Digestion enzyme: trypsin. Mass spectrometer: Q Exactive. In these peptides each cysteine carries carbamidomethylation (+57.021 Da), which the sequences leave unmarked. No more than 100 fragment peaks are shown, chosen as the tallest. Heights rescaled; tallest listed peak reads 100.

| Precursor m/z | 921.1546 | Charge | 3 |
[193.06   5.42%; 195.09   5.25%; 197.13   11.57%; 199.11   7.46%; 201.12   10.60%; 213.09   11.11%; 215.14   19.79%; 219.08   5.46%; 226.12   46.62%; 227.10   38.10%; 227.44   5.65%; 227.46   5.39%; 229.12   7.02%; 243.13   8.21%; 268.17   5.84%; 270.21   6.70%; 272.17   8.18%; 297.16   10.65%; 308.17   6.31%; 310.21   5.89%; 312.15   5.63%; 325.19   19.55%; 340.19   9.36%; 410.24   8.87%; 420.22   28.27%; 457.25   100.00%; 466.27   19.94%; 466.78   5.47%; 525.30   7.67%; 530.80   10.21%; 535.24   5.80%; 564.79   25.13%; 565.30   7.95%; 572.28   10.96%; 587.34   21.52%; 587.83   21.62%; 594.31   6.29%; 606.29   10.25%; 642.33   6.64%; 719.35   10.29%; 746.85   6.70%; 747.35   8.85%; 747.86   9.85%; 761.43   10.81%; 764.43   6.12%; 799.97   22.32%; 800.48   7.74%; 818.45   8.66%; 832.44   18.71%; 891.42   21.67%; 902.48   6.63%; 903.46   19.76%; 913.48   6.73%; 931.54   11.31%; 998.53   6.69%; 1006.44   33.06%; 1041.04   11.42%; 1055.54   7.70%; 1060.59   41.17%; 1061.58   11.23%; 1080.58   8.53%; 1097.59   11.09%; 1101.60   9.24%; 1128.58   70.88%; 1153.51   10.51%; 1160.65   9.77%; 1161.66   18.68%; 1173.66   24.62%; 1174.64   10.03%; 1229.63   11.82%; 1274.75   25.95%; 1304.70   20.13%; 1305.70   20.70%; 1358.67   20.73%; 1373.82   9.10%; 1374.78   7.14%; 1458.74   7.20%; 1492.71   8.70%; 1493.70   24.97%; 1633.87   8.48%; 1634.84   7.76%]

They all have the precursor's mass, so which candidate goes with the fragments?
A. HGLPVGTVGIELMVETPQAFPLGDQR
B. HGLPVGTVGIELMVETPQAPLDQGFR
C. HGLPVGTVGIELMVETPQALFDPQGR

The answer is C. Ion matches (b and y): 18 for A, 18 for B and 21 for C.

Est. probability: 0.99
Peak labels: 195.09 = b2; 268.17 = internal-GLP; 297.16 = internal-PQA; 308.17 = b3; 310.21 = internal-LPV; 410.24 = internal-PQAL; 457.25 = y4; 466.27 = b10^2; 530.80 = b11^2; 564.79 = y10^2; 572.28 = y5; 587.34 = b12^2; 587.83 = b12^2 iso1; 719.35 = y6; 761.43 = b8; 818.45 = b9; 832.44 = y7; 903.46 = y8; 931.54 = b10; 1060.59 = b11; 1128.58 = y10; 1173.66 = b12; 1229.63 = y11; 1304.70 = b13; 1305.70 = b13 iso1; 1358.67 = y12; 1633.87 = b16
Likely co-fragmented peptide: AIADTLEGVQGIVPELFDGLDADGSTR/3 at m/z 920.46, with 420.22 = y4; 606.29 = y6; 891.42 = y9; 1006.44 = y10; 1055.54 = b11; 1153.51 = y11